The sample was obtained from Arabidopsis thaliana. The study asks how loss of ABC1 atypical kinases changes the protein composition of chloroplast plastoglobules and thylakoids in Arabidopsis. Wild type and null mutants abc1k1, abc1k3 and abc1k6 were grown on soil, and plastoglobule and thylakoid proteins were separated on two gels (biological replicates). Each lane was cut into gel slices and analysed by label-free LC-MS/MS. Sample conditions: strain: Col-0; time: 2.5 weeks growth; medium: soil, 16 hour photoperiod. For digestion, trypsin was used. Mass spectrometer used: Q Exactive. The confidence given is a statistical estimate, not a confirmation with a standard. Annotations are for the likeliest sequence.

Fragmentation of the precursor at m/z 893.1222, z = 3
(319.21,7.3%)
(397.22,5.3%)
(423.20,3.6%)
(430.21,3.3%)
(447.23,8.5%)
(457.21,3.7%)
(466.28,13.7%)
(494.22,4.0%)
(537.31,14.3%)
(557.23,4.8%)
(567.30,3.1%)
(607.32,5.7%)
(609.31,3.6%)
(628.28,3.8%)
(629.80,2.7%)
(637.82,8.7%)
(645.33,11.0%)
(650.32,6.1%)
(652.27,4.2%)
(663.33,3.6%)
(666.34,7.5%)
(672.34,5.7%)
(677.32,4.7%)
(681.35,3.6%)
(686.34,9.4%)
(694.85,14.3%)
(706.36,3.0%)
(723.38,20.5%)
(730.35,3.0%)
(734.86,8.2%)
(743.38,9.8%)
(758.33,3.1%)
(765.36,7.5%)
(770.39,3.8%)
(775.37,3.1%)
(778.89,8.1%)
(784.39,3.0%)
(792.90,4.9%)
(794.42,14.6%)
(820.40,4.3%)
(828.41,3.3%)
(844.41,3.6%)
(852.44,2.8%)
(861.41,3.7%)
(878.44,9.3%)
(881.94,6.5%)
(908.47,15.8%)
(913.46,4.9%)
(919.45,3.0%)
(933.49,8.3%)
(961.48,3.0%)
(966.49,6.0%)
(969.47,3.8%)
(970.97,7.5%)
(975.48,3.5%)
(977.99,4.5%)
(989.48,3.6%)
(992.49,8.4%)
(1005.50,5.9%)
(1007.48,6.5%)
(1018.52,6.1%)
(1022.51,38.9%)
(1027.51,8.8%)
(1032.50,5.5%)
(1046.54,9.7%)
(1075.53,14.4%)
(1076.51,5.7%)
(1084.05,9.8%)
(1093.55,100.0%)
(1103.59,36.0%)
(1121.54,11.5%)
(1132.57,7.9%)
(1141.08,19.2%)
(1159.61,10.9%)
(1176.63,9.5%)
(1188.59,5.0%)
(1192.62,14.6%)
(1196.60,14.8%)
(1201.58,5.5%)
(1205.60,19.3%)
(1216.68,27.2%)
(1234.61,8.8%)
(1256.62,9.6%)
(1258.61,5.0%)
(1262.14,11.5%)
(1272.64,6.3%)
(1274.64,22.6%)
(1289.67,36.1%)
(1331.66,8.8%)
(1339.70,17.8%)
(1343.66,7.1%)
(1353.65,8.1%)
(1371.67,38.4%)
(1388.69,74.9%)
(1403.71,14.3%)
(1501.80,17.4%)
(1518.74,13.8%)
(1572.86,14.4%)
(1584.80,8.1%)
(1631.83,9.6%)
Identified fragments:
537.31,y5
637.82,b11^2
645.33,y12^2
686.34,b12-17^2
694.85,b12^2
706.36,y6-17
723.38,y6
734.86,b13-17^2
743.38,b13^2
784.39,b14-17^2
792.90,b14^2
794.42,y7
908.47,y8
913.46,y16^2
969.47,b18-17^2
970.97,y17^2
977.99,b18^2
1022.51,y9
1027.51,y18^2
1046.54,b9
1075.53,y10-18
1084.05,y19^2
1093.55,y10
1132.57,y20-17^2
1141.08,y20^2
1159.61,b10
1192.62,y11
1196.60,y21-18^2
1205.60,y21^2
1256.62,b11-18
1262.14,y22^2
1272.64,y12-17
1274.64,b11
1289.67,y12
1371.67,b12-17
1388.69,b12
1403.71,y13
1518.74,y14
1584.80,b14
1631.83,y15
Suggested sequence: GPLENLLDH(cam)LDNPVANNAWAFATK
Est. probability: 0.90
Modifications: carbamidomethylation on H9
Share of listed intensity explained: 62%
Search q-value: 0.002
From protein: Chlorophyll a-b binding protein 3, chloroplastic (LHCB3, Q9S7M0)
Position in protein: 237-260
Species: Arabidopsis thaliana
Precursor neutral mass: 2676.345 Da